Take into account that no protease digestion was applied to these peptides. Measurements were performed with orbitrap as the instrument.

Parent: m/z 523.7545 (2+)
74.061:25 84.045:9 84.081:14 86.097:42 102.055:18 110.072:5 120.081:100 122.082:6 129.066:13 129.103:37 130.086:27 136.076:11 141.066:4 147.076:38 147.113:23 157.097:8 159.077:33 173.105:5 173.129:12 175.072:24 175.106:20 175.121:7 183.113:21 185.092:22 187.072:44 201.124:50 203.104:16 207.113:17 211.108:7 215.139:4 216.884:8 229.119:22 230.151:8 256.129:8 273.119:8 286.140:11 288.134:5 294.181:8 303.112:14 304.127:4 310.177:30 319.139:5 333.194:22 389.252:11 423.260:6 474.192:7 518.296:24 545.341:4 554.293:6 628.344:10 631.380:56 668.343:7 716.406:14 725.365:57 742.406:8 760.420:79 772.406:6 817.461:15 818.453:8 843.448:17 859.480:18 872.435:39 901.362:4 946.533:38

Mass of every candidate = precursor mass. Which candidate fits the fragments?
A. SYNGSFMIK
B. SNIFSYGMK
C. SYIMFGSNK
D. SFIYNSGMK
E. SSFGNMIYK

Answer: E
Tally of matched b and y ions: 1 for A, 1 for B, 1 for C, 1 for D and 7 for E.

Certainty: confident
Fragment matches:
- imm(K-NH3), 84.081
- imm(L/I), 86.097
- imm(F), 120.081
- y1-H2O, 129.103
- y1-NH3, 130.086
- imm(Y), 136.076
- a2, 147.076
- y1, 147.113
- b2, 175.072
- internal-GNM, 303.112
- b3-H2O, 304.127
- y2, 310.177
- internal-FGN, 319.139
- y3, 423.260
- y5, 668.343
- y6, 725.365
- y7, 872.435